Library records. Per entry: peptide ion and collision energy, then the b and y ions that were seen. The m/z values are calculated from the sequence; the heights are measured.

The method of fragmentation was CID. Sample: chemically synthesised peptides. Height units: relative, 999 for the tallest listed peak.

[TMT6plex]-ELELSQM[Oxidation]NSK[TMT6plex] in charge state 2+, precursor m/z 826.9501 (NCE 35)
359.213 / 400 [b1]
376.276 / 240 [y1]
426.726 / 50 [y5^2+]
463.308 / 200 [y2]
470.242 / 50 [y6^2+]
472.297 / 280 [b2]
526.784 / 50 [y7^2+]
577.351 / 240 [y3]
601.339 / 999 [b3]
647.847 / 10 [y9^2+]
714.424 / 749 [b4]
724.386 / 200 [y4]
801.456 / 380 [b5]
852.445 / 220 [y5]
929.514 / 310 [b6]
939.477 / 490 [y6]
1052.561 / 509 [y7]
1076.550 / 70 [b7]
1181.603 / 240 [y8]
1190.592 / 110 [b8]
1277.625 / 210 [b9]
1294.687 / 330 [y9]

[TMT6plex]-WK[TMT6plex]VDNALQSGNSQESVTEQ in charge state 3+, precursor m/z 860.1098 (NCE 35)
377.167 / 70 [y3]
387.257 / 10 [b2^2+]
436.792 / 10 [b3^2+]
476.235 / 10 [y4]
494.305 / 20 [b4^2+]
551.326 / 30 [b5^2+]
563.267 / 30 [y5]
586.845 / 90 [b6^2+]
643.387 / 180 [b7^2+]
692.310 / 30 [y6]
707.416 / 380 [b8^2+]
750.932 / 110 [b9^2+]
773.507 / 30 [b2]
779.443 / 50 [b10^2+]
820.368 / 20 [y7]
836.465 / 100 [b11^2+]
879.981 / 60 [b12^2+]
907.400 / 30 [y8]
944.010 / 90 [b13^2+]
987.603 / 20 [b4]
1008.531 / 280 [b14^2+]
1021.443 / 20 [y9]
1052.047 / 130 [b15^2+]
1078.465 / 30 [y10]
1101.646 / 999 [b5]
1152.105 / 320 [b17^2+]
1165.497 / 80 [y11]
1172.683 / 20 [b6]
1216.627 / 450 [b18^2+]
1293.555 / 30 [y12]
1406.639 / 10 [y13]

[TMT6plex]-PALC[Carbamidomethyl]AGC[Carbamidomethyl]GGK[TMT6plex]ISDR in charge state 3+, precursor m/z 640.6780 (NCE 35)
377.178 / 30 [y3]
398.260 / 80 [b2]
452.774 / 40 [y6^2+]
481.285 / 40 [y7^2+]
490.262 / 30 [y4]
511.344 / 80 [b3]
561.300 / 40 [y8^2+]
589.811 / 60 [y9^2+]
625.330 / 110 [y10^2+]
671.375 / 60 [b4]
705.345 / 80 [y11^2+]
715.886 / 110 [b10^2+]
742.412 / 40 [b5]
761.887 / 70 [y12^2+]
772.428 / 130 [b11^2+]
797.406 / 50 [y13^2+]
799.433 / 40 [b6]
815.944 / 40 [b12^2+]
847.520 / 70 [y5]
873.458 / 999 [b13^2+]
904.541 / 20 [y6]
959.464 / 20 [b7]
961.563 / 20 [y7]
1121.594 / 10 [y8]
1178.615 / 20 [y9]
1249.652 / 10 [y10]

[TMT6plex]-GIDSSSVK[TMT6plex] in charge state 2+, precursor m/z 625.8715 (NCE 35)
287.192 / 100 [b1]
368.724 / 10 [y5^2+]
376.276 / 370 [y1]
400.276 / 110 [b2]
426.237 / 10 [y6^2+]
475.344 / 130 [y2]
515.303 / 999 [b3]
562.376 / 90 [y3]
602.335 / 120 [b4]
649.408 / 90 [y4]
689.367 / 70 [b5]
736.440 / 909 [y5]
776.399 / 90 [b6]
851.467 / 220 [y6]
875.467 / 140 [b7]
964.551 / 40 [y7]

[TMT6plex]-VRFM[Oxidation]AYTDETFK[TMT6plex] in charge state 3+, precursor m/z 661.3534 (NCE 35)
243.174 / 43 [b2^2+]
316.708 / 29 [b3^2+]
329.239 / 43 [b1]
376.276 / 405 [y1]
377.221 / 72 [y4^2+]
390.225 / 29 [b4^2+]
425.744 / 43 [b5^2+]
485.340 / 29 [b2]
507.276 / 101 [b6^2+]
523.344 / 637 [y2]
557.799 / 101 [b7^2+]
566.790 / 58 [y7^2+]
602.308 / 14 [y8^2+]
615.313 / 840 [b8^2+]
624.392 / 622 [y3]
632.408 / 72 [b3]
679.834 / 275 [b9^2+]
730.358 / 261 [b10^2+]
749.360 / 29 [y10^2+]
753.434 / 999 [y4]
779.444 / 14 [b4]
803.892 / 72 [b11^2+]
827.411 / 29 [y11^2+]
850.481 / 58 [b5]
868.461 / 232 [y5]
969.509 / 159 [y6]
1013.544 / 29 [b6]
1132.572 / 14 [y7]
1229.619 / 29 [b8]

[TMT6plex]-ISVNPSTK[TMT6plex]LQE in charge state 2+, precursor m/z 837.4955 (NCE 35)
343.254 / 60 [b1]
430.286 / 260 [b2]
516.300 / 10 [y7^2+]
529.355 / 270 [b3]
573.322 / 10 [y8^2+]
622.856 / 10 [y9^2+]
643.398 / 759 [b4]
666.372 / 20 [y10^2+]
699.940 / 420 [b9^2+]
740.450 / 40 [b5]
746.461 / 90 [y4]
763.969 / 999 [b10^2+]
827.482 / 10 [b6]
847.509 / 60 [y5]
928.530 / 30 [b7]
934.541 / 60 [y6]
1031.593 / 480 [y7]
1145.636 / 300 [y8]
1244.705 / 200 [y9]
1285.788 / 20 [b8]
1331.737 / 30 [y10]
1398.872 / 20 [b9]

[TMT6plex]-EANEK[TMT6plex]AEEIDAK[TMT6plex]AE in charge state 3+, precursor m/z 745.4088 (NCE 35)
359.213 / 70 [b1]
430.250 / 50 [b2]
502.777 / 30 [y7^2+]
515.800 / 70 [b5^2+]
544.293 / 90 [b3]
551.319 / 240 [b6^2+]
576.355 / 60 [y3]
602.817 / 30 [y9^2+]
615.840 / 579 [b7^2+]
647.393 / 529 [y4]
673.335 / 350 [b4]
680.361 / 579 [b8^2+]
736.904 / 110 [b9^2+]
762.419 / 130 [y5]
781.445 / 180 [y10^2+]
794.417 / 999 [b10^2+]
829.935 / 50 [b11^2+]
845.967 / 40 [y11^2+]
875.504 / 140 [y6]
902.988 / 50 [y12^2+]
938.507 / 180 [y13^2+]
1004.546 / 180 [y7]
1030.593 / 200 [b5]
1133.589 / 60 [y8]
1204.626 / 50 [y9]
1230.673 / 30 [b7]
1359.716 / 20 [b8]

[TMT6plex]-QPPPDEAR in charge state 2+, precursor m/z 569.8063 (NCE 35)
175.119 / 94 [y1]
246.156 / 170 [y2]
342.669 / 38 [y6^2+]
358.229 / 754 [b1]
375.199 / 415 [y3]
391.196 / 19 [y7^2+]
455.282 / 113 [b2]
490.226 / 94 [y4]
552.334 / 980 [b3]
587.278 / 94 [y5]
649.387 / 38 [b4]
684.331 / 113 [y6]
764.414 / 377 [b5]
781.384 / 999 [y7]
893.457 / 189 [b6]
964.494 / 75 [b7]

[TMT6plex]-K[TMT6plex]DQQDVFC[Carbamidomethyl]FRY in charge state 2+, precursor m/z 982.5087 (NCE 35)
485.251 / 20 [y3]
537.303 / 100 [b5^2+]
586.837 / 30 [b6^2+]
587.428 / 160 [b1]
631.785 / 10 [y9^2+]
645.281 / 40 [y4]
660.372 / 30 [b7^2+]
689.298 / 10 [y10^2+]
702.455 / 809 [b2]
740.387 / 60 [b8^2+]
792.350 / 80 [y5]
813.921 / 50 [b9^2+]
830.514 / 50 [b3]
891.418 / 729 [y6]
891.972 / 999 [b10^2+]
958.572 / 60 [b4]
1006.445 / 50 [y7]
1073.599 / 749 [b5]
1134.504 / 30 [y8]
1172.668 / 80 [b6]
1262.562 / 320 [y9]
1319.736 / 50 [b7]
1377.589 / 60 [y10]
1626.835 / 20 [b9]

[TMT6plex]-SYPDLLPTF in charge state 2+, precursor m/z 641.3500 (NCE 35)
267.134 / 40 [y2]
364.187 / 629 [y3]
477.271 / 90 [y4]
480.266 / 40 [b2]
577.318 / 10 [b3]
692.345 / 10 [b4]
802.435 / 10 [y7]
805.429 / 60 [b5]
918.513 / 999 [b6]

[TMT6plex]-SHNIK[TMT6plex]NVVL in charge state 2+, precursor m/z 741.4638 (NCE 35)
317.202 / 30 [b1]
454.261 / 30 [b2]
519.827 / 80 [b5^2+]
568.304 / 70 [b3]
576.848 / 280 [b6^2+]
583.366 / 30 [y8^2+]
626.382 / 889 [b7^2+]
675.917 / 999 [b8^2+]
681.388 / 60 [b4]
801.540 / 70 [y5]
914.624 / 40 [y6]
1028.667 / 60 [y7]
1165.725 / 40 [y8]

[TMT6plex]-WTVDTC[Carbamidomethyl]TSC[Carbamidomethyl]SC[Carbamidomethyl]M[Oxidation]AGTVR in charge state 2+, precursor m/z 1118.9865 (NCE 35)
416.250 / 140 [b1]
432.257 / 10 [y4]
503.294 / 40 [y5]
517.297 / 120 [b2]
572.731 / 30 [y10^2+]
616.366 / 150 [b3]
703.270 / 10 [y12^2+]
731.393 / 999 [b4]
810.360 / 20 [y7]
832.440 / 90 [b5]
897.392 / 40 [y8]
992.471 / 70 [b6]
1057.422 / 80 [y9]
1093.519 / 80 [b7]
1144.454 / 60 [y10]
1180.551 / 50 [b8]
1245.502 / 60 [y11]
1340.581 / 40 [b9]
1405.533 / 70 [y12]
1427.613 / 40 [b10]
1506.580 / 430 [y13]
1587.644 / 30 [b11]
1621.607 / 130 [y14]
1720.676 / 220 [y15]
1734.679 / 20 [b12]
1805.716 / 20 [b13]
1821.723 / 80 [y16]
1862.738 / 10 [b14]

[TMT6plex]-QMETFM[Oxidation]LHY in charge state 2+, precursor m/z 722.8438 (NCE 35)
319.140 / 200 [y2]
358.229 / 40 [b1]
432.224 / 53 [y3]
489.269 / 27 [b2]
544.233 / 13 [y8^2+]
579.260 / 27 [y4]
618.312 / 706 [b3]
632.307 / 999 [b8^2+]
827.376 / 53 [y6]
866.428 / 120 [b5]
1013.463 / 280 [b6]
1087.459 / 27 [y8]
1126.547 / 573 [b7]